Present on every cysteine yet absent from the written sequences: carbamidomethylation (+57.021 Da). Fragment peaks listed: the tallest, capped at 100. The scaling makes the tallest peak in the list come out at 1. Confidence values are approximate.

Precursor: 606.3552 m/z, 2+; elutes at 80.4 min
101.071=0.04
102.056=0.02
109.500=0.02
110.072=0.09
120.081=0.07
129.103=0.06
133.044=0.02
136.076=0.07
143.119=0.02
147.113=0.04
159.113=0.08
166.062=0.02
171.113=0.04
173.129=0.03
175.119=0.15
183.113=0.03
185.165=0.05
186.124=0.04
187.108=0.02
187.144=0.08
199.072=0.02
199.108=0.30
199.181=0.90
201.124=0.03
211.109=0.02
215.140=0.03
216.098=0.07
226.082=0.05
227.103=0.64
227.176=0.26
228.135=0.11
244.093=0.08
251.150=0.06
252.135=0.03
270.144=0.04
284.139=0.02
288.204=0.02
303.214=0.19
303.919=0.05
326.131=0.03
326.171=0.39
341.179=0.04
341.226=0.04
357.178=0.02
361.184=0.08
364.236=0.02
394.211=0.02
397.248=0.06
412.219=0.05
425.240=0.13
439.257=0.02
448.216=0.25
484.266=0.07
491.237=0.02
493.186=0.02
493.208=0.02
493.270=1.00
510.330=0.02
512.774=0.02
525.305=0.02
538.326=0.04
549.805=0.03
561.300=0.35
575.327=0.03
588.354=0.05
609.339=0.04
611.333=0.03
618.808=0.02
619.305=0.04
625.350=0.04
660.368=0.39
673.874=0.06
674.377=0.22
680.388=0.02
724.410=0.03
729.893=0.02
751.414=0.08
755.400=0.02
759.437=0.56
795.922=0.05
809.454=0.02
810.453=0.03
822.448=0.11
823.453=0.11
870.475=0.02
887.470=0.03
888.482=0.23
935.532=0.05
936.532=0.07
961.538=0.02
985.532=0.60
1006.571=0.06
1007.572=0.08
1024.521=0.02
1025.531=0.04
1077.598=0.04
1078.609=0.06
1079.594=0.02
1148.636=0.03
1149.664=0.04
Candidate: LIPEVVLSGER
Conf.: high
Modifications: none
Theoretical neutral mass: 1210.6921 Da
Error: +3.1 ppm
Share of listed intensity explained: 64%
Backbone bonds with an ion: 8 of 10
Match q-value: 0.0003
Order taken from the database: G9-E10
Peak identities: 102.056: Imm-E, 173.129: int(LS-CO), 175.119: y1+, 183.113: int(LS-H2O), 199.108: int(PE-CO), 199.181: a2+, 201.124: int(LS), 227.103: int(PE), 227.176: b2+, 326.171: int(PEV), 361.184: y3+, 425.240: int(PEVV), 439.257: int(IPEV), 448.216: y4+, 484.266: y9-H2O++, 493.270: y9++, 538.326: int(PEVVL), 561.300: y5+, 660.368: y6+, 759.437: y7+, 870.475: y8-H2O+, 888.482: y8+, 985.532: y9+

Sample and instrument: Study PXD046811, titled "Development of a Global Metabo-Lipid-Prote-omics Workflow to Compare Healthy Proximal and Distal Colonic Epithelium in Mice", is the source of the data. organism=Mus musculus. The protease used was trypsin. Fragment spectra were generated by HCD and measured on Q Exactive HF-X.